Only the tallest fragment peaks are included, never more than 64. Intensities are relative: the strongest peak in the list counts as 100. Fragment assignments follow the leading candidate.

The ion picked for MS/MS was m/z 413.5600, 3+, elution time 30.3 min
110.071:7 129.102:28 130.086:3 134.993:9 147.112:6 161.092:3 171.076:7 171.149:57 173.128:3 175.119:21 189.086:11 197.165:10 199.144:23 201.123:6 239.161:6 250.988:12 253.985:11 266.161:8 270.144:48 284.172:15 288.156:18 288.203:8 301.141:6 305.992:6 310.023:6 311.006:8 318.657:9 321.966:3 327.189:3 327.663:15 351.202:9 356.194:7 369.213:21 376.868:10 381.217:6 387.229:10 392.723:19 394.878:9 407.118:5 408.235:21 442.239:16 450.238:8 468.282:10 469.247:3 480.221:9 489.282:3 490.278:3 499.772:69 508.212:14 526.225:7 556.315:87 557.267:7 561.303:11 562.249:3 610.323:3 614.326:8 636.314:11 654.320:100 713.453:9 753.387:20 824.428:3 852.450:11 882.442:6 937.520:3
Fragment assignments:
- y1 +K, 147.112
- y2 +H, 284.172
- y4 +SA, 442.239
- y5 +D, 557.267
- y6 +P, 654.320
- y6²⁺, 327.663
- y7 +V, 753.387
- y8 +V, 852.450
- b2 +VV, 199.144
- y1-H2O, 129.102
- y1-NH3, 130.086
- y2-H2O, 266.161
- y6-H2O, 636.314
- y6-H2O²⁺, 318.657
- y11-H2O²⁺, 561.303
- b4-H2O, 369.213
- b5-H2O, 468.282
- a2, 171.149
- VST-H2O internal, 270.144
- VST internal, 288.156
- PDSAH internal, 508.212
- immonium H, 110.071
Suggested sequence: VVSTVVPDSAHK [probable]
Chemical formula: C54H91N15O18 | Explained intensity: 50% | Bond coverage: 8 of 11 | Source protein: Splicing factor U2AF 65 kDa subunit (U2AF2, P26368) | Species: Homo sapiens | Neutral mass: 1237.658 Da

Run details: Species of origin: Homo sapiens. Fragmented using HCD.